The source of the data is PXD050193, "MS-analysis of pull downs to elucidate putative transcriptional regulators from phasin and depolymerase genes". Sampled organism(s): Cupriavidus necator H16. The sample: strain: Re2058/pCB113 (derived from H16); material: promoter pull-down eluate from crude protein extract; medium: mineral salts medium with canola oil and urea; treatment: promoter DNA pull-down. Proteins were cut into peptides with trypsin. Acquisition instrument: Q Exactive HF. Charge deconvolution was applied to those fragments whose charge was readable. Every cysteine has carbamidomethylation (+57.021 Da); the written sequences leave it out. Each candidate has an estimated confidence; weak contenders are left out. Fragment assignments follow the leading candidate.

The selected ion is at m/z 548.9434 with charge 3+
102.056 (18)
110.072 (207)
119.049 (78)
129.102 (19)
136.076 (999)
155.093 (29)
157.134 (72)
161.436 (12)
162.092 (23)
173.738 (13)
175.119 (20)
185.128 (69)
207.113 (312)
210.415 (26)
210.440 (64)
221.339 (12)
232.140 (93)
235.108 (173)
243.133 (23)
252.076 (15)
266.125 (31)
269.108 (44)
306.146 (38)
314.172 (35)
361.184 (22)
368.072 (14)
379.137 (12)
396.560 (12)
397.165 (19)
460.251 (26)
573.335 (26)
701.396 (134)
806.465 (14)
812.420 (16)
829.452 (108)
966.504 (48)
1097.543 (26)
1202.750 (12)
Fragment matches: 175.119 = y1; 232.140 = y2; 361.184 = y3; 460.251 = y4; 573.335 = y5; 701.396 = y7; 829.452 = y8; 966.504 = y9; 1097.543 = y10; 235.108 = b2; 306.146 = b3; 314.172 = y6-NH3^2; 812.420 = y8-NH3; 207.113 = a2; 157.134 = int(AL-CO); 185.128 = int(AL); 243.133 = int(LE); 266.125 = int(HQ); 269.108 = int(MH); 397.165 = int(MHQ); 102.056 = imm(E); 110.072 = imm(H); 136.076 = imm(Y)
Peptide call: YAALEMHQGALVEGR - very high
Mods: none; Elemental formula: C71H113N21O22S; Precursor mass error: -0.4 ppm; Backbone bonds with an ion: 11 of 14; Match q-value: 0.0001; Source protein: Integral membrane protein involved in cell shape determination (H16_A0484, Q0KED7); Residues: 98-112; Precursor neutral mass: 1643.808 Da; Residues whose order the peaks leave open: Y1-A2, L4-E5, G9-A10